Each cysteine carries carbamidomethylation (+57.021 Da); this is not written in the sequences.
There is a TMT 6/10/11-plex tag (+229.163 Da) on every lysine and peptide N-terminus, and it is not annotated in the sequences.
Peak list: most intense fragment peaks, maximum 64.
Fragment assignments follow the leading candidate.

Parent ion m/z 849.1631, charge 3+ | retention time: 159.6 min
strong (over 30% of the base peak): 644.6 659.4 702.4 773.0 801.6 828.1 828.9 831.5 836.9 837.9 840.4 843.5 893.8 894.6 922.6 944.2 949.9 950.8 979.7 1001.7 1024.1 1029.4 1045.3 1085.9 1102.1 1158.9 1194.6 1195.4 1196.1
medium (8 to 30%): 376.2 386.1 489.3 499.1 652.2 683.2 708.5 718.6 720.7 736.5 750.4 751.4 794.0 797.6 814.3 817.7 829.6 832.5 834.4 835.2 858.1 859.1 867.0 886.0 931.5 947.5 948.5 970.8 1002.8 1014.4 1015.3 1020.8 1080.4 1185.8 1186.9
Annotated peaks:
944.2,y13^2
979.7,b14^2
1001.7,y7 or y14^2
773.0,b10^2
659.4,b4
1045.3,y15^2
801.6,b11^2
1102.1,y16^2
1029.4,b15^2
922.6,b13^2
644.6,b8^2
702.4,y4
843.5,parent-18^3
831.5,y5
1085.9,b16^2
708.5,b9^2
859.1,y11^2
489.3,y2
376.2,y1
858.1,b12^2
Likeliest peptide: NLSDVATKQEGLENVLK (confidence 99%)
PTMs: only the fixed ones
Chemical formula: C103[13C]12H196N25[15N]3O35
Explained intensity: 39%
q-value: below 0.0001
Protein: Junction plakoglobin (Jup, Q6P0K8)
Residues: 378-394
Taxon: Rattus norvegicus
Neutral mass: 2544.467 Da

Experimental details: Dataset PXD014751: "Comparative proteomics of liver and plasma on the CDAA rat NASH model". This one is from Rattus norvegicus. Conditions of this sample: strain: Han Wistar (RjHan:WI); time: 12 weeks on diet; diet: CDAA and CSAA animals mixed in one TMT plex. Peptides were produced with trypsin as the protease. Peptides were fragmented with CID and the spectra were recorded on Orbitrap Fusion Lumos. Fragments were measured at unit resolution, so match them within 0.5 m/z.